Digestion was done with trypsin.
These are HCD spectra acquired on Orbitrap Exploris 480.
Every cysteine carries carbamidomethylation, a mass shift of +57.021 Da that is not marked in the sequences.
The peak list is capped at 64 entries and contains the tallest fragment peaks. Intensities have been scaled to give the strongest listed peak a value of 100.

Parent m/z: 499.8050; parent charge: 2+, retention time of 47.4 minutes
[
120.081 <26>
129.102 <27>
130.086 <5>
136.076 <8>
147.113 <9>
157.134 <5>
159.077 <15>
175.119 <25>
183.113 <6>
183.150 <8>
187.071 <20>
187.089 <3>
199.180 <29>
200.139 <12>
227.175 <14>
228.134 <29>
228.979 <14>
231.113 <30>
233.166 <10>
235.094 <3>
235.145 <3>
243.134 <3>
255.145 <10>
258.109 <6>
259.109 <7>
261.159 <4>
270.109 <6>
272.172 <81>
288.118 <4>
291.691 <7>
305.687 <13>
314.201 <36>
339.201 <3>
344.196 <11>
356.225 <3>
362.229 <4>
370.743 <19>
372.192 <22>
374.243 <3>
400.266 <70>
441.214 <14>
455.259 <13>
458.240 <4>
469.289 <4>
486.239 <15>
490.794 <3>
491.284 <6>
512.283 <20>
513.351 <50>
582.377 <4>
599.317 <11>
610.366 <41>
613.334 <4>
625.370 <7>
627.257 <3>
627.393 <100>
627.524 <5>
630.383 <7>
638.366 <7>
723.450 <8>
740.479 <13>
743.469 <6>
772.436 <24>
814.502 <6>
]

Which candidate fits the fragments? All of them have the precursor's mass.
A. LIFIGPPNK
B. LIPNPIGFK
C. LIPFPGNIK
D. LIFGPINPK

A. The b and y ion matches total 9 for A, 3 for B, 5 for C and 5 for D.

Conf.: 0.99
Marked peaks: 228.134 y4++; 199.180 a2; 129.102 y1-H2O; 120.081 imm. F; 772.436 y7; 512.283 y5; 227.175 b2; 455.259 y4; 147.113 y1; 625.370 y6; 491.284 parent-NH3++; 130.086 y1-NH3; 261.159 y2; 374.243 b3; 490.794 parent-H2O++